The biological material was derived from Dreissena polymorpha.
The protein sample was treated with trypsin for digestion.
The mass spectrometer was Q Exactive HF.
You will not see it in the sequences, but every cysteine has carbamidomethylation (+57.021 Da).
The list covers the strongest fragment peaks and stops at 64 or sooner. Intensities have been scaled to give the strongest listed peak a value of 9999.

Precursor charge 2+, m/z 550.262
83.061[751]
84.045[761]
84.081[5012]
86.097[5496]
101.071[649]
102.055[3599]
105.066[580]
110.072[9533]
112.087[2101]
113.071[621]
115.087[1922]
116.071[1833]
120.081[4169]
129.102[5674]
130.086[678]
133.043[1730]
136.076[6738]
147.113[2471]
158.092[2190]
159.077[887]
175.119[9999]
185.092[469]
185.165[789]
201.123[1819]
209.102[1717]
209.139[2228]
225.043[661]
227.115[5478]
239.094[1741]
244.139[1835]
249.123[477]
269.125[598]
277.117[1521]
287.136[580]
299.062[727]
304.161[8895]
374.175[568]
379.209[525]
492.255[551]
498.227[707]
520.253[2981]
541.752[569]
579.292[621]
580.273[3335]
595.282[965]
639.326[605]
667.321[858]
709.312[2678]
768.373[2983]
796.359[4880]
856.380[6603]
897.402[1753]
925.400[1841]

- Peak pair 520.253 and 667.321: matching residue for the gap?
  A residue mass of 147.068, that of phenylalanine (F), matches the observed gap of 147.068.

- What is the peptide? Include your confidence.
  SRFEFEER
Assignment confidence: very strong

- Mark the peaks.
  Imm-E-18 84.045, Imm-E 102.055, Imm-R-17 112.087, Imm-F 120.081, y1-17 158.092, y1 175.119, b2-17 227.115, b2 244.139, int. FE-28 249.123, int. FE 277.117, y2-17 287.136, y2 304.161, b3-17 374.175, a4 492.255, y7-17^2 498.227, b4 520.253, prec-17^2 541.752, y4 580.273, a5 639.326, b5 667.321, y5 709.312, b6 796.359, y6 856.380, a7 897.402, b7 925.400

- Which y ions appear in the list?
  y1, y2, y4, y5 and y6.

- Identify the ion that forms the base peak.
  m/z 175.119 is y1: the last residue (R), charge 1+.